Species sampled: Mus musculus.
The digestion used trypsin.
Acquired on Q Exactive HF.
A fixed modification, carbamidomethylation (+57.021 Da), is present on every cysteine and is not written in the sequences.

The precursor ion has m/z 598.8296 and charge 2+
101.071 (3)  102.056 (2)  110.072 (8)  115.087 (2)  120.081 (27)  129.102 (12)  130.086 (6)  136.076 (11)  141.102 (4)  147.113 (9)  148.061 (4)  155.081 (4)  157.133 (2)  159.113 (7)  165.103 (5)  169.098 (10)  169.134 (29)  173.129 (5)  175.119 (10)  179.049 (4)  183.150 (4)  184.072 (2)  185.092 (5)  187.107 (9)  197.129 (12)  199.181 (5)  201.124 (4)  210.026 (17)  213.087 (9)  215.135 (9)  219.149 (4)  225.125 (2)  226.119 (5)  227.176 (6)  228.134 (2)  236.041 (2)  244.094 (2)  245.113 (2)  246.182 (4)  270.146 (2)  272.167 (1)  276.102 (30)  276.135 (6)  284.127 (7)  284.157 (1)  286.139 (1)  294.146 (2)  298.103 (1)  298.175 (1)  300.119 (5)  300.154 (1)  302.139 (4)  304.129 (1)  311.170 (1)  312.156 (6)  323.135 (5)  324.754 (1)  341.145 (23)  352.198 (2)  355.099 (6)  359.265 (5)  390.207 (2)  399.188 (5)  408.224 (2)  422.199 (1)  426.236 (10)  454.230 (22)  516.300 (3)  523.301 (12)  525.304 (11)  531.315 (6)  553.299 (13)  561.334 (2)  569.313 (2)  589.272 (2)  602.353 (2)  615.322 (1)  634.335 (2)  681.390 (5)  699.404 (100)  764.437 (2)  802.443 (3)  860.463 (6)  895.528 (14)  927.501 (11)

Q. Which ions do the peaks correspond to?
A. 147.113 y1, 246.182 y2, 359.265 y3, 531.315 y5, 602.353 y6, 699.404 y7, 895.528 y9, 187.107 b2, 302.139 b3, 399.188 b4, 129.102 y1-H2O, 130.086 y1-NH3, 681.390 y7-H2O, 169.098 b2-H2O, 284.127 b3-H2O, 159.113 a2, 226.119 PAG internal, 244.094 AGD internal, 286.139 GDL internal, 300.119 SDP internal, 312.156 DPV internal, 341.145 PAGD internal, 454.230 PAGDL internal, 553.299 PAGDLV internal

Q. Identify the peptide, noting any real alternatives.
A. VSDPVPAGDLVK (99%)

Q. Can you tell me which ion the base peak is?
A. The peak at m/z 699.404 comes from y7, that is, the last 7 residues (PAGDLVK), charge 1+.

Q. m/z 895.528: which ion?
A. You are looking at y9 at m/z 895.528, which corresponds to the last 9 residues (PVPAGDLVK), charge 1+.

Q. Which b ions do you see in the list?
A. b2, b3 and b4.